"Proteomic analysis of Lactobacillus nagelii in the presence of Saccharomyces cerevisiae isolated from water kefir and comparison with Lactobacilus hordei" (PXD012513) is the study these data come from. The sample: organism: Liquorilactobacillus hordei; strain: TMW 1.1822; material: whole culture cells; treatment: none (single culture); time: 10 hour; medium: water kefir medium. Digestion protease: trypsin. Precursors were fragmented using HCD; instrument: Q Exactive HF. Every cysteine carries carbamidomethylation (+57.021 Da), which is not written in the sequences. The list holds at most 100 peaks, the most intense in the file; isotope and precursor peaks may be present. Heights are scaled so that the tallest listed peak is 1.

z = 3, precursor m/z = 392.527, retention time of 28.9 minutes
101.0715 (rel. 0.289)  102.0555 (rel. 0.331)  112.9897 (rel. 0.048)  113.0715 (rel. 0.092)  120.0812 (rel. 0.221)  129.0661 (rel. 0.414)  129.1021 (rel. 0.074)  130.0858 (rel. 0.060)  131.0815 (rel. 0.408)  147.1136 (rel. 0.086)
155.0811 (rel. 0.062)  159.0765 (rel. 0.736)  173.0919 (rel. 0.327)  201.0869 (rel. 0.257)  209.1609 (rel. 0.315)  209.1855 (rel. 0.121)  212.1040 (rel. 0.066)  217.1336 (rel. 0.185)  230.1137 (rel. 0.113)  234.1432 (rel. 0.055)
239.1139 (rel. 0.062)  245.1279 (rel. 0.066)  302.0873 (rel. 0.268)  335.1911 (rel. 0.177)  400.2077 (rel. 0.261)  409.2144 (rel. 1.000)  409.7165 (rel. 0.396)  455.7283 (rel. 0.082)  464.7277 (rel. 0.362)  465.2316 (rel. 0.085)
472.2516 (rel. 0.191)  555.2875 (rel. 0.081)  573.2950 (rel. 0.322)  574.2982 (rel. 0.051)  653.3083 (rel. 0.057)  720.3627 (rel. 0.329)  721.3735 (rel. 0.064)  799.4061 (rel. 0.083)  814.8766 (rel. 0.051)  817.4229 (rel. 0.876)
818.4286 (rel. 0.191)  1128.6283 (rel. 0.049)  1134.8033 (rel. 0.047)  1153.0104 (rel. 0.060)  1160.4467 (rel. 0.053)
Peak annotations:
101.0715	int. GA-28
102.0555	E immonium
120.0812	F immonium
129.0661	int. GA
129.1021	y1-18
130.0858	y1-17
131.0815	a2
147.1136	y1
159.0765	b2
173.0919	int. AE-28
201.0869	int. AE
212.1040	b3-18
217.1336	int. PF-28
230.1137	b3
234.1432	y2
239.1139	int. TH
245.1279	int. PF
335.1911	y3
400.2077	y7-18^2
409.2144	y7^2
409.7165	y7^2 M+1
464.7277	y8-18^2
465.2316	y8-18^2 M+1
472.2516	y4
555.2875	y5-18
573.2950	y5
574.2982	y5 M+1
720.3627	y6
799.4061	y7-18
817.4229	y7
818.4286	y7 M+1
Leading candidate: TGAEPFTHTSK
How sure: 0.99
Elemental formula: C51H78N14O18 | Theoretical neutral mass: 1174.5619 Da | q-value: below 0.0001 | Taxon: Liquorilactobacillus hordei | Observed mass: 1174.559 Da | Residues the ladder does not order: T1-G2